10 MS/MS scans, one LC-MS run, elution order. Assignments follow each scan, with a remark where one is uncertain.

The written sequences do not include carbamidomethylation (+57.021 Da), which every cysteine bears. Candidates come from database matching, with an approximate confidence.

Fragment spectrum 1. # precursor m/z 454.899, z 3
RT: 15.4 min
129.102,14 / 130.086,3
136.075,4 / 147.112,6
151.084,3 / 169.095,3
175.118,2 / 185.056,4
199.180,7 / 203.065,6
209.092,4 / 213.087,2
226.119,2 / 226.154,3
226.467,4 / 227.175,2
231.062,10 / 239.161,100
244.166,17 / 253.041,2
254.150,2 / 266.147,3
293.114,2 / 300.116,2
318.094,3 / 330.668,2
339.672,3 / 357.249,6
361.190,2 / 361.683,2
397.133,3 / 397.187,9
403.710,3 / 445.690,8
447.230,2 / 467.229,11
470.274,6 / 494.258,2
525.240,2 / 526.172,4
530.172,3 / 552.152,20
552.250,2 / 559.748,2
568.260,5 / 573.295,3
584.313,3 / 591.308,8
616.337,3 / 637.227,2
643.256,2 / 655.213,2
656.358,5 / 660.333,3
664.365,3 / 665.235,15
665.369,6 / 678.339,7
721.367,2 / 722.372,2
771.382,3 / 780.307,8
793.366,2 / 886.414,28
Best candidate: LLSDPDHNPTPR selected as M+1
Reliability: 80%
Lower-ranked matches: something else (20%)
Precursor neutral mass: 1361.675 Da (M+1 peak)
Matched peaks:
mz,ion
175.118,y1 +R
470.274,y4 +PTP
584.313,y5 +N
721.367,y6 +H
361.190,y6 2+
467.229,y8 2+ +PD
568.260,y10 2+ +SD
227.175,b2 +LL
559.748,y10-NH3 2+
199.180,a2
722.372,y6 isotope

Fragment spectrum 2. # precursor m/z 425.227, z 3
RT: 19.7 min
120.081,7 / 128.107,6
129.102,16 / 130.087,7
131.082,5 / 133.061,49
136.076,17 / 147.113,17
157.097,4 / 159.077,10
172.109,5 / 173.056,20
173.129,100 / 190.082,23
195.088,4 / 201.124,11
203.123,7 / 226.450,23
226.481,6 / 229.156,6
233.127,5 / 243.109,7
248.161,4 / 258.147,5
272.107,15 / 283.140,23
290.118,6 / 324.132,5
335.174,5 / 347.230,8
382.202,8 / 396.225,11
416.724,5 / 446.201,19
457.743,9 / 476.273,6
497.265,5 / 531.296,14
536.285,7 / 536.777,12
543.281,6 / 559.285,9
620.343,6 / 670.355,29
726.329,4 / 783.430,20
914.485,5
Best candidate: TVGTMLGHEVTK selected as M+1
Reliability: 99%
Theoretical neutral mass: 1271.6544 Da | Backbone bonds with an ion: 9 of 11 | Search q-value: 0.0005 | Precursor neutral mass: 1272.659 Da (M+1 peak)
Matched peaks:
mz,ion
147.113,y1 +K
248.161,y2 +T
347.230,y3 +V
476.273,y4 +E
670.355,y6 +GH
783.430,y7 +L
914.485,y8 +M
457.743,y8 2+
536.777,y10 2+ +GT
201.124,b2 +TV
258.147,b3 +G
129.102,y1-H2O
130.087,y1-NH3
173.129,a2
272.107,internal GTM-H2O
290.118,internal GTM
324.132,internal GHE

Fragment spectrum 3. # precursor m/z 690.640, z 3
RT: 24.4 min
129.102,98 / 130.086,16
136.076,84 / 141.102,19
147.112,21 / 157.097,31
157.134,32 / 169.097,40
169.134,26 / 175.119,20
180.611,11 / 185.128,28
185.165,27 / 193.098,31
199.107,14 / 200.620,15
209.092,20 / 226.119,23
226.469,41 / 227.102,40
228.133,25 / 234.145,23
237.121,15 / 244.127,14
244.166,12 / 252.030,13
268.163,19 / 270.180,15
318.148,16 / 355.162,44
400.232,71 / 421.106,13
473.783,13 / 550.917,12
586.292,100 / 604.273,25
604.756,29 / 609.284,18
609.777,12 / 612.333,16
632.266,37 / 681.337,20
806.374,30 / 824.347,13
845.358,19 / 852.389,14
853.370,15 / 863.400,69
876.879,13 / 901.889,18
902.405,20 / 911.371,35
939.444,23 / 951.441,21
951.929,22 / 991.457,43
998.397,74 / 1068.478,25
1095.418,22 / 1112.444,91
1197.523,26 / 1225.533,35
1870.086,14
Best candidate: GYPEQGGYPEQGGYGEPAGR selected as M+1
Reliability: 90%
Theoretical neutral mass: 2067.8922 Da | Backbone bonds with an ion: 9 of 19 | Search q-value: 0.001 | Precursor neutral mass: 2068.898 Da (M+1 peak)
Matched peaks:
mz,ion
175.119,y1 +R
400.232,y4 +PAG
200.620,y4 2+
586.292,y6 +GE
806.374,y8 +GY
863.400,y9 +G
991.457,y10 +Q
609.284,y12 2+ +PE
318.148,b3 +GYP
632.266,b6 +EQG
193.098,a2
604.273,a6
226.119,internal PAG
355.162,internal PEQ
136.076,imm. Y

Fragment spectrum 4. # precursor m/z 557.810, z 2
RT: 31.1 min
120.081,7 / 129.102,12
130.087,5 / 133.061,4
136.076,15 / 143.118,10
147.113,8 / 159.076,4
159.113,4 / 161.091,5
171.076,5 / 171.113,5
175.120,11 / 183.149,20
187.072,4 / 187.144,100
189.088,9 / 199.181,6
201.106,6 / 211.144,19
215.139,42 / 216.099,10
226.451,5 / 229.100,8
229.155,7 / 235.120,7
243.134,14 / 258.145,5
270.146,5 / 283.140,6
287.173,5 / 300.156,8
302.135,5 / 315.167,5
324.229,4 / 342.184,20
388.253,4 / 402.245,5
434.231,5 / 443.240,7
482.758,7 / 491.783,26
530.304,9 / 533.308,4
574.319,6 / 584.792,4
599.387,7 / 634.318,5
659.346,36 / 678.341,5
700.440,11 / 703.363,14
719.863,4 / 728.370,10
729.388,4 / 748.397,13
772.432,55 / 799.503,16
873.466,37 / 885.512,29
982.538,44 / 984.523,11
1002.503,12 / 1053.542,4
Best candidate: MPIIEQVGAR selected as M+1
Reliability: 99%
Theoretical neutral mass: 1112.6012 Da | Backbone bonds with an ion: 7 of 9 | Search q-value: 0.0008 | Precursor neutral mass: 1113.605 Da (M+1 peak)
Matched peaks:
mz,ion
175.120,y1 +R
402.245,y4 +VGA
530.304,y5 +Q
659.346,y6 +E
772.432,y7 +I
885.512,y8 +I
491.783,y9 2+ +P
229.100,b2 +MP
342.184,b3 +I
201.106,a2
324.229,internal PII

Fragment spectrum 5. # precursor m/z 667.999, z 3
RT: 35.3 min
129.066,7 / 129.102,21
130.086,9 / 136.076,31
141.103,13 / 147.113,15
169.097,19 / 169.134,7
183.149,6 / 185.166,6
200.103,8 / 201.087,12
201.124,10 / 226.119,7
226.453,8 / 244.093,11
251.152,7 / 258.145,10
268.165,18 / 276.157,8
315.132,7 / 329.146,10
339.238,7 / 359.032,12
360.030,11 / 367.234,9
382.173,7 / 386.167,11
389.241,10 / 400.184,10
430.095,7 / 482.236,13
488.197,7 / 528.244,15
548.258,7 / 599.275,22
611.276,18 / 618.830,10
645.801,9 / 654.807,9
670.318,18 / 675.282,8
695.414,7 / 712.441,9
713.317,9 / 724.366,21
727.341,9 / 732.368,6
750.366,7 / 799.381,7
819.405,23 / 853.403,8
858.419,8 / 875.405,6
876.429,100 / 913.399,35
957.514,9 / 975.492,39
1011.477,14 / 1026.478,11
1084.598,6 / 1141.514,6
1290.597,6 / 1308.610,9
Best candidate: AEQAQAAGADIVGSDDLIEK selected as M+1
Reliability: 99%
Theoretical neutral mass: 1999.9698 Da | Backbone bonds with an ion: 15 of 19 | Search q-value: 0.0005 | Precursor neutral mass: 2000.975 Da (M+1 peak)
Matched peaks:
mz,ion
147.113,y1 +K
276.157,y2 +E
389.241,y3 +I
732.368,y6 +DDL
819.405,y7 +S
876.429,y8 +G
975.492,y9 +V
201.087,b2 +AE
329.146,b3 +Q
400.184,b4 +A
528.244,b5 +Q
599.275,b6 +A
670.318,b7 +A
727.341,b8 +G
913.399,b10 +AD
1026.478,b11 +I
129.102,y1-H2O
130.086,y1-NH3
258.145,y2-H2O
858.419,y8-H2O
382.173,b4-H2O
129.066,internal AG
200.103,internal QA
244.093,internal GAD
315.132,internal AGAD

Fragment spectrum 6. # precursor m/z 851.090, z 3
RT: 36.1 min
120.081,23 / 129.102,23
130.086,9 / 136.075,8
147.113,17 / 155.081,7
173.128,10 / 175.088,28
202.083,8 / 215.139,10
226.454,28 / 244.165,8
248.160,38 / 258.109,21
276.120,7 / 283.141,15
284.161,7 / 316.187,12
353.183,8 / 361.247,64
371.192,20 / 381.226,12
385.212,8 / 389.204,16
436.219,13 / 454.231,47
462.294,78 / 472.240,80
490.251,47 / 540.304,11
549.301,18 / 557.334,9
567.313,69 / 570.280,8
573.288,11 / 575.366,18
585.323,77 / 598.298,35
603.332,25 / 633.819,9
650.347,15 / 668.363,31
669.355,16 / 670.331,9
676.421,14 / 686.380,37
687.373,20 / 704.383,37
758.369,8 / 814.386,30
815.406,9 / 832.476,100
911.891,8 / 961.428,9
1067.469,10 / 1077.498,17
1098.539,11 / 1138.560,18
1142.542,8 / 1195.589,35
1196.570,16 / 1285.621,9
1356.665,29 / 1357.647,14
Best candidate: LMAGHELVTEGFAPGQVGSSAMPHK
Reliability: 90%
Theoretical neutral mass: 2550.2359 Da | Backbone bonds with an ion: 8 of 24 | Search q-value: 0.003 | Precursor neutral mass: 2550.248 Da
Matched peaks:
mz,ion
147.113,y1 +K
381.226,y3 +PH
670.331,y6 +SAM
814.386,y8 +GS
1098.539,y11 +GQV
1195.589,y12 +P
598.298,y12 2+
633.819,y13 2+ +A
1138.560,b11
1285.621,b12 +F
1356.665,b13 +A
129.102,y1-H2O
130.086,y1-NH3
1077.498,b22-NH3 2+
120.081,imm. F

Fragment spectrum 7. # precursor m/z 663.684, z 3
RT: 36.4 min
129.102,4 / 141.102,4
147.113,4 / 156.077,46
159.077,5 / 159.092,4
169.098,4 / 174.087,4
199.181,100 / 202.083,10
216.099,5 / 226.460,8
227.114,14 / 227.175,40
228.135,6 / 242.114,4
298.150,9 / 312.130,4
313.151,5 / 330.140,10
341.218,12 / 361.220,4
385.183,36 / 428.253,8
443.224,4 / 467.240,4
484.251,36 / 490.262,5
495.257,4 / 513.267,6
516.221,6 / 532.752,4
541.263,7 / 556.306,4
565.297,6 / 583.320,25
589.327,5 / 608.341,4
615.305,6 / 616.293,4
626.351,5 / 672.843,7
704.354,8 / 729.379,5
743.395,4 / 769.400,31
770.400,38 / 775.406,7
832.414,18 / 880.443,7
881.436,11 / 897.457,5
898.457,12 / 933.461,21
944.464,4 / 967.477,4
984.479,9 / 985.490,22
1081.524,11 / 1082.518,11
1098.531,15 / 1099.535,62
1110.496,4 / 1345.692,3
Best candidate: GTTATVLPASGVTGADVESVR selected as M+1
Reliability: 99%
Theoretical neutral mass: 1987.0222 Da | Backbone bonds with an ion: 10 of 20 | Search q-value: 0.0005 | Precursor neutral mass: 1988.030 Da (M+1 peak)
Matched peaks:
mz,ion
361.220,y3 +SVR
490.262,y4 +E
589.327,y5 +V
704.354,y6 +D
775.406,y7 +A
832.414,y8 +G
933.461,y9 +T
467.240,y9 2+
672.843,y14 2+
729.379,y15 2+ +L
159.077,b2 +GT
615.305,y13-H2O 2+
770.400,y16-NH3 2+
242.114,b3-H2O
313.151,b4-H2O
513.267,b6-H2O
626.351,b7-H2O

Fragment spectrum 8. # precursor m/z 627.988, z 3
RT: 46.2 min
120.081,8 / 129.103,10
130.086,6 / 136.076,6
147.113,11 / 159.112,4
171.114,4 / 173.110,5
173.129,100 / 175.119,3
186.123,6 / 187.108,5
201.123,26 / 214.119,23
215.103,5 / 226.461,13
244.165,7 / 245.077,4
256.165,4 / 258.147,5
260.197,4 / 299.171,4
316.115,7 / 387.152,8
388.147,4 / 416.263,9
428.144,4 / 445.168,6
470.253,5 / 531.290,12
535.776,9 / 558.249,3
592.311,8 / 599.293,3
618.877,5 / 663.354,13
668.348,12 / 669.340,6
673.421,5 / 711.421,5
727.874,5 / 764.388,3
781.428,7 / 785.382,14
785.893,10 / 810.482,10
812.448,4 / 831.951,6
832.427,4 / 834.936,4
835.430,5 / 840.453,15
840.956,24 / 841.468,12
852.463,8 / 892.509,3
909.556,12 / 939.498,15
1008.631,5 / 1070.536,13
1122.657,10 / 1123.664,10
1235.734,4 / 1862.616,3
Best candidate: GGVVDEAALMSALHN[+0.9840]GALR
Reliability: 99%
Theoretical neutral mass: 1880.9414 Da | Backbone bonds with an ion: 13 of 18 | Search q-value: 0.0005 | Precursor neutral mass: 1880.942 Da
Matched peaks:
mz,ion
175.119,y1 +R
416.263,y4 +GAL
531.290,y5 +N[+0.9840]
668.348,y6 +H
781.428,y7 +L
852.463,y8 +A
939.498,y9 +S
470.253,y9 2+
1070.536,y10 +M
535.776,y10 2+
592.311,y11 2+ +L
663.354,y13 2+ +AA
727.874,y14 2+ +E
785.382,y15 2+ +D
834.936,y16 2+ +V
214.119,b3 +GGV
835.430,y8-NH3
186.123,a3
256.165,internal GVV
316.115,internal DEA
387.152,internal DEAA

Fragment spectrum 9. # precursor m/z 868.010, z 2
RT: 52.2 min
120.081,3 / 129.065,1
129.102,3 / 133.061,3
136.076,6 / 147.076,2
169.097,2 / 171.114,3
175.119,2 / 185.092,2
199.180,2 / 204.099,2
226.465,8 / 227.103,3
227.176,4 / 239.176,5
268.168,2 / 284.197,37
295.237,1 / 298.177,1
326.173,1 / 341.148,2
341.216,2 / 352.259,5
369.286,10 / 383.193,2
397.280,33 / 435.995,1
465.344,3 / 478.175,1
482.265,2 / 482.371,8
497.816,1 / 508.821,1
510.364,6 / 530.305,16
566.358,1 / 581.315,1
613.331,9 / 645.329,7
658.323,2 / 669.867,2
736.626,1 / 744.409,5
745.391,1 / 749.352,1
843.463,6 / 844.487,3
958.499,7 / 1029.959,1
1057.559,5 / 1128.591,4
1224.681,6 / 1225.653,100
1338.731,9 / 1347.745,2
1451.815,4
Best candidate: GLILLPAVDVVN[+0.9840]GQAVR
Reliability: 99%
Theoretical neutral mass: 1734.0040 Da | Backbone bonds with an ion: 12 of 16 | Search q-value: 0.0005 | Precursor neutral mass: 1734.005 Da
Matched peaks:
mz,ion
175.119,y1 +R
530.305,y5
645.329,y6 +N[+0.9840]
744.409,y7 +V
843.463,y8 +V
958.499,y9 +D
1057.559,y10 +V
1128.591,y11 +A
1225.653,y12 +P
613.331,y12 2+
1338.731,y13 +L
669.867,y13 2+
1451.815,y14 +L
171.114,b2 +GL
284.197,b3 +I
397.280,b4 +L
510.364,b5 +L
369.286,a4
482.371,a5
169.097,internal PA
199.180,internal LI-CO
227.176,internal LI
383.193,internal PAVD

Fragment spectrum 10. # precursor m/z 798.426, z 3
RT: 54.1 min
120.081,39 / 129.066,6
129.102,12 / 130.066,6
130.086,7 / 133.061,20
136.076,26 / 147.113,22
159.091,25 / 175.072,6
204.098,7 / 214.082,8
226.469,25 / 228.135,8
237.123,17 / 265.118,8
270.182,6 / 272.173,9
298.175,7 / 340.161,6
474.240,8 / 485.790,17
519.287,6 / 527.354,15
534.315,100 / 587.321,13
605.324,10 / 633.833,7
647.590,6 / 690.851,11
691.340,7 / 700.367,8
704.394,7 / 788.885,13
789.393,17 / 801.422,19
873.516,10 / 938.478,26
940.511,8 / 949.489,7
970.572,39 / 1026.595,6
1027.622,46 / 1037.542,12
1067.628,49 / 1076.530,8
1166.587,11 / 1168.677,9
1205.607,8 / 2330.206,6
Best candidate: TYGGLLVDEQFTPPGFAAPLGLK selected as M+2
Reliability: 90%
Theoretical neutral mass: 2390.2522 Da | Backbone bonds with an ion: 10 of 22 | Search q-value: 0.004 | Precursor neutral mass: 2392.256 Da (M+2 peak)
Matched peaks:
mz,ion
147.113,y1 +K
527.354,y5
873.516,y9
970.572,y10 +P
485.790,y10 2+
1067.628,y11 +P
534.315,y11 2+
1168.677,y12 +T
265.118,b2 +TY
605.324,b6
704.394,b7 +V
1076.530,b10 +DEQ
129.102,y1-H2O
130.086,y1-NH3
474.240,b5-H2O
587.321,b6-H2O
801.422,b8-H2O
237.123,a2
228.135,internal GGL
120.081,imm. F
136.076,imm. Y

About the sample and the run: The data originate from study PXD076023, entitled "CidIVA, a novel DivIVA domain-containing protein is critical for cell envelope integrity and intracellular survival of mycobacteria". The sample: organism: Mycobacterium smegmatis; material: cell lysate immunoprecipitate; treatment: anti-FLAG pull-down; time: 12 h growth. Digestion of the proteins employed trypsin. Instrument used: orbitrap. Fragmentation used: HCD.